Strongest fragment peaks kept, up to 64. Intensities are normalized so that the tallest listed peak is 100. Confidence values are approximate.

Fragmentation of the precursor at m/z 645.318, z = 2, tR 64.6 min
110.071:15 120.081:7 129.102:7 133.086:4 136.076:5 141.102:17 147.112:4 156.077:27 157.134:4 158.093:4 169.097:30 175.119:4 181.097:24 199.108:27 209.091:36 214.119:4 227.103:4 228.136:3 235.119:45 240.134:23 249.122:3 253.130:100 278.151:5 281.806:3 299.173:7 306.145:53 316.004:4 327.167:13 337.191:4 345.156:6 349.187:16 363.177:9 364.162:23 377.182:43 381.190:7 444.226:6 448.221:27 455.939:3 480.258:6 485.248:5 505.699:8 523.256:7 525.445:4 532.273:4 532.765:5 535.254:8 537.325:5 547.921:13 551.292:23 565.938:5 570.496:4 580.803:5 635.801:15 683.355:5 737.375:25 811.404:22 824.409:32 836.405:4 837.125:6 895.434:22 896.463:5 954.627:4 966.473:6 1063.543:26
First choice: EPPAASWAVQPH
Estimated probability: 99%
Calculated monoisotopic mass: 1288.6200 Da
Share of listed intensity explained: 77%
Cleavages seen: 11 of 11
Precursor neutral mass: 1288.621 Da
Stretches of unproven order: none
Assignments:
| m/z | ion |
|---|---|
| 110.071 | imm. H |
| 141.102 | internal PA-CO |
| 156.077 | y1 |
| 169.097 | internal PA |
| 199.108 | a2 |
| 209.091 | b2-H2O |
| 227.103 | b2 |
| 228.136 | internal VQ |
| 235.119 | y2-H2O |
| 240.134 | internal PAA |
| 253.130 | y2 |
| 299.173 | internal AVQ |
| 306.145 | b3-H2O |
| 327.167 | internal PAAS |
| 345.156 | internal ASW |
| 363.177 | y3-H2O |
| 364.162 | y3-NH3 |
| 377.182 | b4-H2O |
| 381.190 | y3 |
| 444.226 | internal SWAV |
| 448.221 | y8²⁺ |
| 480.258 | y4 |
| 485.248 | internal WAVQ |
| 523.256 | y10-H2O²⁺ |
| 532.273 | y10²⁺ |
| 535.254 | b6-H2O |
| 551.292 | y5 |
| 580.803 | y11²⁺ |
| 737.375 | y6 |
| 824.409 | y7 |
| 895.434 | y8 |
| 966.473 | y9 |
| 1063.543 | y10 |

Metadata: Source organism: Homo sapiens. Which fragmentation method? HCD.